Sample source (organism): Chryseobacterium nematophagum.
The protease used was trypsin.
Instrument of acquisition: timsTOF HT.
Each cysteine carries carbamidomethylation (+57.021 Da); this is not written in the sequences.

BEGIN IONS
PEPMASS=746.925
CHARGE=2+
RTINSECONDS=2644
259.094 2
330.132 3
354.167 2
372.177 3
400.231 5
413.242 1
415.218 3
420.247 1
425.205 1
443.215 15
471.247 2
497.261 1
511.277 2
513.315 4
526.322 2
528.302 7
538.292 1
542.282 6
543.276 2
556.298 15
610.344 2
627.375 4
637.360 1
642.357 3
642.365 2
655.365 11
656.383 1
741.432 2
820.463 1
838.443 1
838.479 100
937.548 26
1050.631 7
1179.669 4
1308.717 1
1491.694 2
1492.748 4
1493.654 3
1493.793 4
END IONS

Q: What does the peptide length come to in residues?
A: The peptide has 13 residues.

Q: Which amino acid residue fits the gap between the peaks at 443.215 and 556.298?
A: Observed difference: 113.083. Matching residue: leucine or isoleucine (L/I). Residue mass: 113.084.

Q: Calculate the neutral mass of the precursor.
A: 1491.835 Da, obtained as 2 × (m/z − 1.00728).

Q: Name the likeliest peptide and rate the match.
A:
#1 LAEEIVPVEIPQR	0.99

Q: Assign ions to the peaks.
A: y3 = 400.231; y4 = 513.315; y5 = 642.357; y6 = 741.432; y7 = 838.479; y8 = 937.548; y9 = 1050.631; y10 = 1179.669; y11 = 1308.717; b4 = 443.215; b5 = 556.298; b6 = 655.365; y7-H2O = 820.463; b4-H2O = 425.205; b5-H2O = 538.292; b6-H2O = 637.360; a4 = 415.218; a5 = 528.302; a6 = 627.375; int EE = 259.094; int AEE = 330.132; int EEI-H2O = 354.167; int EEI = 372.177; int EEIV = 471.247

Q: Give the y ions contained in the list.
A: y3, y4, y5, y6, y7, y8, y9, y10 and y11.

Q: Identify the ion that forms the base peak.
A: m/z 838.479 corresponds to y7, i.e. the last 7 residues (PVEIPQR), charge 1+.

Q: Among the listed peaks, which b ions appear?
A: b4, b5 and b6.

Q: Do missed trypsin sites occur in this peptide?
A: The peptide contains none.